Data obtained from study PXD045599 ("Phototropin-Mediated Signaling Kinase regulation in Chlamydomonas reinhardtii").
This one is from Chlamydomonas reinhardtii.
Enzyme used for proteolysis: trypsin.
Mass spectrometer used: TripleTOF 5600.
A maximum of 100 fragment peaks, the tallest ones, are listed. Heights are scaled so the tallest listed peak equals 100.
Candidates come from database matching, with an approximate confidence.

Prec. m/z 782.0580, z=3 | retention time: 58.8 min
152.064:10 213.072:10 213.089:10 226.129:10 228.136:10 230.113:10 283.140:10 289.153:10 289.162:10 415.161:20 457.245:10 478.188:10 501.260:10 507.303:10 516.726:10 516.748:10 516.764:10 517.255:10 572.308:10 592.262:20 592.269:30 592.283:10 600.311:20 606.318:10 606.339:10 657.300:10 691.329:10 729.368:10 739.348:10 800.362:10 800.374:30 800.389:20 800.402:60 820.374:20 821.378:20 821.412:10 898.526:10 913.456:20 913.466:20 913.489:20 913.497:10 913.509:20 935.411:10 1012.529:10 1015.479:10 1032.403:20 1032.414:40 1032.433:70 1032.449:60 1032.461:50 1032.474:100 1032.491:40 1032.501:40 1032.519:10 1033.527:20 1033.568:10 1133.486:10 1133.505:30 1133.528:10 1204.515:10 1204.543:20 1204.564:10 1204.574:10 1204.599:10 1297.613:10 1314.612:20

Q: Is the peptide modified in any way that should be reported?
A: No, none to report.

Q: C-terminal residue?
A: Residue: arginine (R).

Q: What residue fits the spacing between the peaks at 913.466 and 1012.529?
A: The residue mass of valine (V) is 99.068, which matches the gap of 99.063.

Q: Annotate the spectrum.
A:
  289.162 y2
  592.269 y5
  691.329 y6
  820.374 y7
  935.411 y8
  1032.461 y9
  516.726 y9²⁺
  1133.505 y10
  1204.543 y11
  600.311 b6
  800.389 b8
  913.466 b9
  457.245 b9²⁺
  1012.529 b10
  606.318 b12²⁺
  1314.612 y12-H2O
  913.456 y17-H2O²⁺
  821.378 y7+i

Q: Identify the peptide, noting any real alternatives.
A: NNKGSVEAIVQATPDEVSSENR (99%)

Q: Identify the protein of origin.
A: Chlorophyll a-b binding protein CP29 (Lhcb4, Q93WD2), residues 99 to 120.

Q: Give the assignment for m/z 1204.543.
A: m/z 1204.543 is y11: the last 11 residues (ATPDEVSSENR), charge 1+.

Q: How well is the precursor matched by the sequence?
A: The calculated m/z equals 782.0507; accordingly, the error equals +9.3 ppm.

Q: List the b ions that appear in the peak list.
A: b6, b8, b9, b10 and b12.